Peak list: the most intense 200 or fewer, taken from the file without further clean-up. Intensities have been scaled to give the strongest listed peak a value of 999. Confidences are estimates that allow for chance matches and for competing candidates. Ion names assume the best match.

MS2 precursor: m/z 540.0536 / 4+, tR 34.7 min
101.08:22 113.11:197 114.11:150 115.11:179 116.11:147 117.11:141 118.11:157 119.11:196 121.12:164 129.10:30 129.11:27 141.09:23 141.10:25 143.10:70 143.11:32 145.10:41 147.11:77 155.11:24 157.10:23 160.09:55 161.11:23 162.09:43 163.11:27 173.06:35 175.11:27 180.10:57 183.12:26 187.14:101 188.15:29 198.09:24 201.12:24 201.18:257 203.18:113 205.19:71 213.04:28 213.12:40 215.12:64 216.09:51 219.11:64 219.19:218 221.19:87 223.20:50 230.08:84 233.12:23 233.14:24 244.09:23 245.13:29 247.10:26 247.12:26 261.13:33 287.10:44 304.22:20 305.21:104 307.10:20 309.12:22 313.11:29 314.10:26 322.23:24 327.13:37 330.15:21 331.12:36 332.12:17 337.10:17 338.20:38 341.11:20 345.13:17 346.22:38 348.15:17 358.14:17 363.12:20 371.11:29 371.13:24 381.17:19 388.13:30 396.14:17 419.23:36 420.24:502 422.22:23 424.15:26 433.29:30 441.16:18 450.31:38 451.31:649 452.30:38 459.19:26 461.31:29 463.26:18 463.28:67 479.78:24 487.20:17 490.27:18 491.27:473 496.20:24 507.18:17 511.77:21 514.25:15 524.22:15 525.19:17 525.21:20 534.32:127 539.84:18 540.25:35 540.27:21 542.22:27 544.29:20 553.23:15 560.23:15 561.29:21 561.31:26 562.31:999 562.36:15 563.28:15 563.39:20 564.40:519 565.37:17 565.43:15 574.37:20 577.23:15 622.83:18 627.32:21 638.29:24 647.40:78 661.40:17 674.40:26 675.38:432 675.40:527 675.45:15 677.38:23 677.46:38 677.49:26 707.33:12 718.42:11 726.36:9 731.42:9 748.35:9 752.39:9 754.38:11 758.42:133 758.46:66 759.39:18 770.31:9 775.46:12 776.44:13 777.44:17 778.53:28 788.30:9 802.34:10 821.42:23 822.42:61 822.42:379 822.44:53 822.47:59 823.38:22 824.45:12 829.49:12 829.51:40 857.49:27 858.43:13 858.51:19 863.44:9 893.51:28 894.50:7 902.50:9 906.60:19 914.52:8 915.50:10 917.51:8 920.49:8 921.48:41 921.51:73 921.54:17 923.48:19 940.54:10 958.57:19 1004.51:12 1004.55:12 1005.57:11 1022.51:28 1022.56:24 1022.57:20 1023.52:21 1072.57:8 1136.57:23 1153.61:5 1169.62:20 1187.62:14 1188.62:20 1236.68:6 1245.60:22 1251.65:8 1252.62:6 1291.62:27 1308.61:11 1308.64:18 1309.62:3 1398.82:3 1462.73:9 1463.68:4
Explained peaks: reporter ion = 113.11; reporter ion = 114.11; reporter ion = 115.11; reporter ion = 116.11; reporter ion = 117.11; reporter ion = 118.11; reporter ion = 119.11; reporter ion = 121.12; int DG = 173.06; int TN-H2O = 198.09; int VT = 201.12; int TN = 216.09; int ND = 230.08; int DGA = 244.09; int LM(+15.99) = 261.13; cleaved tag = 305.21; int TND-H2O = 313.11; int M(+15.99)VT-H2O = 330.15; int TND = 331.12; int TND M+1 = 332.12; int M(+15.99)VT = 348.15; b1 = 420.24; y1 = 451.31; a2 = 463.28; b2 = 491.27; a3 = 534.32; b3 = 562.31; y2 = 564.40; a4 = 647.40; b4 = 675.40; y3 = 677.49; b5-CH4SO = 758.42; y4 = 778.53; b5 = 822.42; b6-CH4SO = 857.49; y6 = 906.60; b6 = 921.51; b7-H2O = 1004.55; b7 = 1022.56; b8 = 1136.57; b9-CH4SO = 1187.62; b9-CH4SO M+1 = 1188.62; y9 = 1236.68; b10-NH3 = 1291.62; b10 = 1308.64; b12-H2O = 1462.73; b12-NH3 = 1463.68
Candidate sequences:
1. (+304.21)-DAALM(+15.99)VTNDGATILK(+304.21)	secure, 99%
Mods: an iTRAQ 8-plex tag on the N-terminus, oxidation on M5 and an iTRAQ 8-plex tag on K15
Chemical formula: C79[13C]14H161N23[15N]2O30S
Theoretical neutral mass: 2156.1972 Da
Matched intensity: 59%
Bond coverage: 14 of 14
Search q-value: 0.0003
Protein's organism: Mus musculus
Observed mass: 2156.185 Da
Order not fixed by the main ion series: none

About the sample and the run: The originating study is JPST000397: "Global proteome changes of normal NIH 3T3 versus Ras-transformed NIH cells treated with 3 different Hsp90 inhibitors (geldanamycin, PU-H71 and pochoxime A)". The sample was sourced from Mus musculus. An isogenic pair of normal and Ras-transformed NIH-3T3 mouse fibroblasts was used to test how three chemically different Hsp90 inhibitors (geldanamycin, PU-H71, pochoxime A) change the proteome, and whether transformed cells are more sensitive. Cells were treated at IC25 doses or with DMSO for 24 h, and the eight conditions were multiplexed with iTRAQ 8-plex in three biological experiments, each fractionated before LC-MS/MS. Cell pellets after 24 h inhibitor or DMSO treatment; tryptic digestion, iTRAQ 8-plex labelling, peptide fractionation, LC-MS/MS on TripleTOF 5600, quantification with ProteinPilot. Recorded for this sample: material: cultured fibroblast cells; time: 24 h treatment; medium: DMEM with 10% fetal bovine serum; mixed in run: normal NIH-3T3 and Ras-transformed NIH-3T3 cells treated with vehicle (DMSO), geldanamycin, PU-H71 or pochoxime A. Enzymatic digestion was performed using trypsin. MS/MS acquired on TripleTOF 5600.